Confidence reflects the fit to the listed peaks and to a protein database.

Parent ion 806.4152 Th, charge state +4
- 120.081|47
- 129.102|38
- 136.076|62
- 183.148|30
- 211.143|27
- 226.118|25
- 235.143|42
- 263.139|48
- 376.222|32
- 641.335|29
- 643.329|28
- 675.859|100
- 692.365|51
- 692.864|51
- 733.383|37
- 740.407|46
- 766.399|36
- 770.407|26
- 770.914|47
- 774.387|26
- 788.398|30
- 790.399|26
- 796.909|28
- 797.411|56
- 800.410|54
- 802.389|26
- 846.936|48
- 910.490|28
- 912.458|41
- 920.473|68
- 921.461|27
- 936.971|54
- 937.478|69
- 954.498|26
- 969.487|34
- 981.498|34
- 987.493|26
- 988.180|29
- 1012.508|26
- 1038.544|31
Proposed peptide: YVILGGHRDSWVFGGIDPQSGAAVVHETVR - good, 90%
Modifications: none | Elemental formula: C145H220N42O42 | Intensity explained: 49% | Cleavages seen: 7 of 29 | Stretches of unproven order: Y1-V2, L4-H7, R8-V12, G14-D17, P18-V25, H26-R30
Peak assignments:
- 120.081|47 immonium F
- 129.102|38 ?
- 136.076|62 immonium Y
- 183.148|30 ?
- 211.143|27 ?
- 226.118|25 internal-PQ
- 235.143|42 a2
- 263.139|48 b2
- 376.222|32 b3
- 641.335|29 y5
- 643.329|28 ?
- 675.859|100 y13++
- 692.365|51 b12++
- 692.864|51 b12++ isotope
- 733.383|37 ?
- 740.407|46 b7
- 766.399|36 ?
- 770.407|26 ?
- 770.914|47 ?
- 774.387|26 ?
- 788.398|30 ?
- 790.399|26 ?
- 796.909|28 ?
- 797.411|56 ?
- 800.410|54 ?
- 802.389|26 ?
- 846.936|48 y17++
- 910.490|28 ?
- 912.458|41 ?
- 920.473|68 y18++
- 921.461|27 ?
- 936.971|54 b17++
- 937.478|69 b17++ isotope
- 954.498|26 ?
- 969.487|34 ?
- 981.498|34 ?
- 987.493|26 ?
- 988.180|29 ?
- 1012.508|26 ?
- 1038.544|31 ?

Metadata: The sample: run type: standard. Fragmentation | HCD. Material: synthetic peptides.